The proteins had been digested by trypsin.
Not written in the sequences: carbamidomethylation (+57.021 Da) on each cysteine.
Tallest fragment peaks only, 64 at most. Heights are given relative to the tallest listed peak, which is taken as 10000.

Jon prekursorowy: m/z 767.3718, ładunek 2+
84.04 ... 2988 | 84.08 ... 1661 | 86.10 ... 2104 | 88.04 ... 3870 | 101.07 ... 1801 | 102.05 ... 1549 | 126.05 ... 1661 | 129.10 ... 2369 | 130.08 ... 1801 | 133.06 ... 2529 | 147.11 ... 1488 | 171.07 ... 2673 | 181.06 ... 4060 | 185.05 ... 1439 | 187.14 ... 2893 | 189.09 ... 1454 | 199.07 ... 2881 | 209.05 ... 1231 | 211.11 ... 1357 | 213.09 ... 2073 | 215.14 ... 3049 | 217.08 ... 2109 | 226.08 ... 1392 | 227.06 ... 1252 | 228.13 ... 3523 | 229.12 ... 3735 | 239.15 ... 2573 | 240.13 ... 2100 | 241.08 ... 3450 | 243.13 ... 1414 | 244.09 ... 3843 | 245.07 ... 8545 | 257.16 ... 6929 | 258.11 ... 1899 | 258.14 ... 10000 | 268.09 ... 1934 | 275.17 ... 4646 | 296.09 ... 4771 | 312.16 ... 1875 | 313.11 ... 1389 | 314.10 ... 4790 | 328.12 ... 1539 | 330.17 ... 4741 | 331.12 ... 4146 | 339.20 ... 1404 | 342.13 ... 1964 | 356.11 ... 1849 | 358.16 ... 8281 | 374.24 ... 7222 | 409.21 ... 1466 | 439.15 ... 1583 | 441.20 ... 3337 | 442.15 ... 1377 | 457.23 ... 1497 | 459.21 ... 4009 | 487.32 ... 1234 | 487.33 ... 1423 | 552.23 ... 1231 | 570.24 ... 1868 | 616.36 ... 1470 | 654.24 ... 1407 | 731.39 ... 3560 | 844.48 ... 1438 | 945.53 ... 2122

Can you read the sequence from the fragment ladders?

The precursor sits at m/z 767.3718 with charge 2+, so the neutral mass is 1532.729 Da.

y series from the C-terminal end, starting value H2O + H+ (19.018):
y1 147.11: +128.09 = K
y2 275.17: +128.06 = Q
y3 374.24: +99.07 = V
y4 487.32: +113.08 = L/I
y5 616.36: +129.04 = E
y6 731.39: +115.03 = D
y7 844.48: +113.09 = L/I
y8 945.53: +101.05 = T
From: last y ion; to: whole peptide (MH+); difference: 588.21 = an unresolved gap

So far the sequence reads <gap 588.21>TLDELVQK, with masses in place of the unread parts. L = Leu or Ile.

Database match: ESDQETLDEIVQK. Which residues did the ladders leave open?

588.21: ESDQE, 588.203 by calculation
The whole peptide comes to 1532.721 Da, against 1532.729 measured.

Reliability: very high, 99%
Annotated peaks:
258.14 y2-NH3
358.16 int LDE
374.24 y3
257.16 y2-H2O
314.10 b3-H2O
330.17 int TLD
275.17 y2
331.12 int SDQ
459.21 int ETLD
88.04 imm D
731.39 y6
84.04 imm E-H2O
199.07 b2-H2O
129.10 y1-H2O
945.53 y8
217.08 b2
86.10 imm L/I
312.16 int TLD-H2O
101.07 imm Q
130.08 y1-NH3
84.08 imm K-NH3
457.23 int DEIV
147.11 y1
616.36 y5
189.09 a2
844.48 y7
313.11 int SDQ-H2O
442.15 b4-H2O
487.32 y4